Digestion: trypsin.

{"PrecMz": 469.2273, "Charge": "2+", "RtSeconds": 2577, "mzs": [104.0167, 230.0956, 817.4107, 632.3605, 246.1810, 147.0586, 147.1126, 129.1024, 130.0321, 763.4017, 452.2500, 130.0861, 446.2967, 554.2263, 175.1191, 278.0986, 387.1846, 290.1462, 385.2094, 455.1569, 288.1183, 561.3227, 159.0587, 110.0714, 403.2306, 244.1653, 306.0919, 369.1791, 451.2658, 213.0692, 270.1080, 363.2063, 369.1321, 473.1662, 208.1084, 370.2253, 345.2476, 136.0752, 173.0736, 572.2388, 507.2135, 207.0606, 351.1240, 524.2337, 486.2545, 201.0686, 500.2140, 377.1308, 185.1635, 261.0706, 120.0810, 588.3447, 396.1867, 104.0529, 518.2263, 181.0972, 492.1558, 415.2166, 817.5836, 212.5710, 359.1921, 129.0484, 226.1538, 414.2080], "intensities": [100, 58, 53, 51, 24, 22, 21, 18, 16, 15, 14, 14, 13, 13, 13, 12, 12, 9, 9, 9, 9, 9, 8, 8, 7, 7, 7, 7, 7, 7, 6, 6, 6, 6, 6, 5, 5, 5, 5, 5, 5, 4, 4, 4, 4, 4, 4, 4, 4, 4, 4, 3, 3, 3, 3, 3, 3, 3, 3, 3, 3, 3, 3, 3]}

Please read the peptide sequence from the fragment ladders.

Precursor: m/z 469.2273; charge: 2+; neutral mass: 936.440 Da.

For the y series, read from the C-terminus and start from water plus a proton (19.018):
y1 147.1126: +128.0948 = K
y2 246.1810: +99.0684 = V
y3 345.2476: +99.0666 = V
y4 446.2967: +101.0491 = T
y5 561.3227: +115.0260 = D
y6 632.3605: +71.0378 = A
y7 763.4017: +131.0412 = M
The gap from the last y ion to the whole peptide (MH+) is 174.05, which corresponds to a mass that would fit S + S

b ladder (N-terminus first), start = proton (1.007):
b(n) 306.0919: +305.0846 = a gap of unknown composition
b(n) 377.1308: +71.0389 = A
b(n) 492.1558: +115.0250 = D

Sequence with mass gaps: {174.05}MADTVVK.

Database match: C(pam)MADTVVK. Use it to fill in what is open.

174.05 = C(pam) (calculated 174.046)
Total: 936.441 Da calculated, 936.440 Da from the precursor.

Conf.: 90%
Peak annotations:
632.36	y6
246.18	y2
147.06	a1
147.11	y1
129.10	y1-H2O
763.40	y7
130.09	y1-NH3
446.30	y4
278.10	a2
387.18	internal ADTV
288.12	internal ADT
561.32	y5
306.09	b2
270.11	internal ADT-H2O
345.25	y3
377.13	b3
104.05	M immonium
492.16	b4
415.22	internal DTVV